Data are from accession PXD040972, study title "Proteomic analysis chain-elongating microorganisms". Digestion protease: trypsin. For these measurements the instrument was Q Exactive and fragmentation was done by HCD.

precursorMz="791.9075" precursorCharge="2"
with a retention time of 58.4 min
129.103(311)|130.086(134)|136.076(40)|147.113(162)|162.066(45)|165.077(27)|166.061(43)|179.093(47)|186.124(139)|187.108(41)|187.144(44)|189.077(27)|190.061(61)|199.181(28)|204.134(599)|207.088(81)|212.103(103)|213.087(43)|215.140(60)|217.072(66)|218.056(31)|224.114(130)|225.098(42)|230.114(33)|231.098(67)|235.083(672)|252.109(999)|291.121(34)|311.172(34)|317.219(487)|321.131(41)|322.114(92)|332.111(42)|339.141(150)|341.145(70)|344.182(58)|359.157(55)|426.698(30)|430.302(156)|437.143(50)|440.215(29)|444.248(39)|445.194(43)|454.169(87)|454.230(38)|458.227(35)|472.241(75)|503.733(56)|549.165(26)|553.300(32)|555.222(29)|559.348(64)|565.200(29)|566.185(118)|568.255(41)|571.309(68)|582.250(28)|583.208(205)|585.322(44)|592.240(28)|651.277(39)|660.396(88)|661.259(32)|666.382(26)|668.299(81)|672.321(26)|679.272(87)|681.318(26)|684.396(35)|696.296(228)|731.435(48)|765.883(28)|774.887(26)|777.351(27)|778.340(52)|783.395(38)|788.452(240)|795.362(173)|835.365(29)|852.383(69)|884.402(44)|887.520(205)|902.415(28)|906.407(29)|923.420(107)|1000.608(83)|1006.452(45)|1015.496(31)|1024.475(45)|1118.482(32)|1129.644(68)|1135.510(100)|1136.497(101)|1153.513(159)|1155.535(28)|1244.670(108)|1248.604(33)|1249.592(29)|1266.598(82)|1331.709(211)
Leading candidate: NHSDEIVGATEIIGK
ID confidence: 0.99
Alternatives: none found
Modifications: none | Elemental formula: C67H111N19O25 | Precursor error: +0.4 ppm | Bond coverage: 13 of 14 | Precursor neutral mass: 1581.800 Da
Peaks accounted for: 129.103: y1-H2O; 130.086: y1-NH3; 147.113: y1; 186.124: y2-H2O; 187.108: y2-NH3; 204.134: y2; 207.088: internal HS-H2O; 212.103: internal GAT-H2O; 213.087: internal TE-H2O; 224.114: a2; 225.098: internal HS; 230.114: internal GAT; 231.098: internal TE; 235.083: b2-NH3; 252.109: b2; 317.219: y3; 321.131: b3-H2O; 322.114: b3-NH3; 332.111: internal SDE; 339.141: b3; 344.182: internal TEI; 359.157: internal GATE; 426.698: b8++; 430.302: y4; 437.143: b4-NH3; 445.194: internal SDEI; 454.169: b4; 503.733: b10-H2O++; 559.348: y5; 565.200: b5-H2O; 566.185: b5-NH3; 568.255: b11-H2O++; 583.208: b5; 660.396: y6; 668.299: a6; 679.272: b6-NH3; 696.296: b6; 731.435: y7; 777.351: b7-H2O; 778.340: b7-NH3; 783.395: precursor-NH3++; 788.452: y8; 795.362: b7; 835.365: b8-NH3; 852.383: b8; 887.520: y9; 923.420: b9; 1000.608: y10; 1006.452: b10-H2O; 1024.475: b10; 1129.644: y11; 1135.510: b11-H2O; 1136.497: b11-NH3; 1153.513: b11; 1244.670: y12; 1266.598: b12; 1331.709: y13